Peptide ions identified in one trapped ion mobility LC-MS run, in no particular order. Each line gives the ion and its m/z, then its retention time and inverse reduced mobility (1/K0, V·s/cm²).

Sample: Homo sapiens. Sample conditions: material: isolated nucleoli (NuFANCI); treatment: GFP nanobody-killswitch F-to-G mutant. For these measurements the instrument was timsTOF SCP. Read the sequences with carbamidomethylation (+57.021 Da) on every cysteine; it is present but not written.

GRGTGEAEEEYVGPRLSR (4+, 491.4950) RT 20.7 min; 1/K0 = 0.811
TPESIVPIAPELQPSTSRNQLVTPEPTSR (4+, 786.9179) RT 43.7 min; 1/K0 = 0.975
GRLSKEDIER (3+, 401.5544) RT 11.9 min; 1/K0 = 0.728